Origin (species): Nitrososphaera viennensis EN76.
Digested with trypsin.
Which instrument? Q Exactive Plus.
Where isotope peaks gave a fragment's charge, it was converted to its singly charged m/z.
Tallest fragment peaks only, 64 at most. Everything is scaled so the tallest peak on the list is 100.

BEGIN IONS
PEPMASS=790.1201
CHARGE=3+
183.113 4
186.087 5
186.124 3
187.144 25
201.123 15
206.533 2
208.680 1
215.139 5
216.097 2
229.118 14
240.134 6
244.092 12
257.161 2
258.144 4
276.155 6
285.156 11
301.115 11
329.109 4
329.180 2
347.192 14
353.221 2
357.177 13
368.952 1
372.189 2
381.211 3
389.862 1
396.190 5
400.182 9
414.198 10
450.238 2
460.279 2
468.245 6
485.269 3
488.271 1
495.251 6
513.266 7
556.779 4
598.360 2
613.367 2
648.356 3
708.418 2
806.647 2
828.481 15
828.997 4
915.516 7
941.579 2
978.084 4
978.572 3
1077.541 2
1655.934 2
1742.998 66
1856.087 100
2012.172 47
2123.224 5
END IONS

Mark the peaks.
186.087: internal-QG | 187.144: internal-TI-CO | 201.123: a2+ | 215.139: internal-TI | 216.097: internal-DQ-CO | 229.118: b2+ | 244.092: internal-DQ | 258.144: y2-H2O+ | 276.155: y2+ | 285.156: internal-QGV | 301.115: internal-DQG | 329.180: a3+ | 347.192: y3+ | 357.177: b3+ | 396.190: b4-H2O+ | 400.182: internal-DQGV | 414.198: b4+ | 460.279: y4+ | 485.269: y10-NH3++ | 495.251: b5-H2O+ | 513.266: b5+ | 648.356: y6+ | 828.481: y16++ | 915.516: y9+ | 978.084: y19++ | 1742.998: y17+ | 1856.087: y18+ | 2012.172: y20+ | 2123.224: y21-NH3+

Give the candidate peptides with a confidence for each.
LDQGVLSSSIILRAPGLSTIAEK
Reliability: 99%

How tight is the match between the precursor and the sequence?
With a calculated m/z of 790.1197, the error comes to +0.5 ppm.

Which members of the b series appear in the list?
b2, b3, b4 and b5.